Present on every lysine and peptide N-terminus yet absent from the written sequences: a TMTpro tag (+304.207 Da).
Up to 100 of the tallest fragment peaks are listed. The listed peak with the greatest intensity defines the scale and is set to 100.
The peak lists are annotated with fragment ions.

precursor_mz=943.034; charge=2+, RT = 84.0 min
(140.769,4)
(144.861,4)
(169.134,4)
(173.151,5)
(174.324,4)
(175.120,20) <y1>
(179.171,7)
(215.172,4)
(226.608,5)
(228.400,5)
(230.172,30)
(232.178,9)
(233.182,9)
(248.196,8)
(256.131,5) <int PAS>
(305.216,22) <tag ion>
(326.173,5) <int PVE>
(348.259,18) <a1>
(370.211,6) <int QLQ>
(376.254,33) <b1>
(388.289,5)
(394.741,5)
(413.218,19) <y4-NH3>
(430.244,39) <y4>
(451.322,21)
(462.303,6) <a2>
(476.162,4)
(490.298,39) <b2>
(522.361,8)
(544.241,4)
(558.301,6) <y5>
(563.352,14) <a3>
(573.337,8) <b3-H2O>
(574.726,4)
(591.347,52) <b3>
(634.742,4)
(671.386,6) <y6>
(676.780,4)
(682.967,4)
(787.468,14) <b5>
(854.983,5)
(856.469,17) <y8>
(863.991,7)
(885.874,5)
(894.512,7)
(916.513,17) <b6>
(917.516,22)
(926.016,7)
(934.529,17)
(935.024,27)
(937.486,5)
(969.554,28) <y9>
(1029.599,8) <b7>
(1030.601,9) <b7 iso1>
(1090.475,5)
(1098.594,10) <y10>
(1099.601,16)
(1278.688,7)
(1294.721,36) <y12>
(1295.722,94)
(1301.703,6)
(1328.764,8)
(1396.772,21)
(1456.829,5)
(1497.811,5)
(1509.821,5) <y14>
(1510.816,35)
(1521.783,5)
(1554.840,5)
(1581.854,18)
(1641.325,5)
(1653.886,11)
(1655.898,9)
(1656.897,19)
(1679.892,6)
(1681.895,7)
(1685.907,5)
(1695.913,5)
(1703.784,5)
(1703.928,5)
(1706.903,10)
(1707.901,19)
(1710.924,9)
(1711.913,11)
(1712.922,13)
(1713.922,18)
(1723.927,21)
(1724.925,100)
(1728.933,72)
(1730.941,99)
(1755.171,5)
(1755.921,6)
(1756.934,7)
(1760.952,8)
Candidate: ANTPVEIGQLQPASR (confidence 0.99)
Elemental formula: C75[13C]7H138N22[15N]2O26; Intensity explained: 31%; Bond coverage: 10 of 14; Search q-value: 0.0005

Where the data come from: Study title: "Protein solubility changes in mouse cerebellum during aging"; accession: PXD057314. Source species: Mus musculus. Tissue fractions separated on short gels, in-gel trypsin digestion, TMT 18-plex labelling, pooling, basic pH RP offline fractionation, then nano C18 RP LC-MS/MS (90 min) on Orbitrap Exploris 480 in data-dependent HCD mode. The sample: run type: fraction series; material: cerebellum; fraction: 64. Peptides were generated by digestion with trypsin. The peptide ions were fragmented by HCD; the mass spectrometer was Orbitrap Exploris 480.